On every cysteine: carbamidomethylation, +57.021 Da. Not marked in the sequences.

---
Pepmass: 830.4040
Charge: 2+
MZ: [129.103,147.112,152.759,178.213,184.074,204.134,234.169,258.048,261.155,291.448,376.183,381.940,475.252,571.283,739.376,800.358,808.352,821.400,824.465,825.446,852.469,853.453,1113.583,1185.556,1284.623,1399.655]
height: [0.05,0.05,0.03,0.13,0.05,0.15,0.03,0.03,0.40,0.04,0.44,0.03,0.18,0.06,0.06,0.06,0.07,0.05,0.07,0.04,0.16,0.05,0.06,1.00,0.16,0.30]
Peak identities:
147.112  y1 +K
204.134  y2 +G
261.155  y3 +G
376.183  y4 +N(deam)
475.252  y5 +V
808.352  y8 +SMD
571.283  b5
739.376  b7 +PA
1185.556  b11
1284.623  b12 +V
1399.655  b13 +N(deam)
129.103  a2
821.400  parent-H2O²⁺
Rank 1: VGREEPAISMDVN(deam)GGK
Estimated confidence: 0.99
Monoisotopic mass: 1658.7934 Da; Intensity explained: 79%; Backbone bonds with an ion: 8 of 15; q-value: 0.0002; Measured neutral mass: 1658.793 Da; Order taken from the database: V1-E5, P6-A7, S9-D11

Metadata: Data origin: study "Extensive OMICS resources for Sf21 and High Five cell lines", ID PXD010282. Species listed for the study: Spodoptera frugiperda and Trichoplusia ni. Digestion of the proteins employed trypsin. Processing: isotope clusters collapsed and converted to charge 1; other peaks left as measured.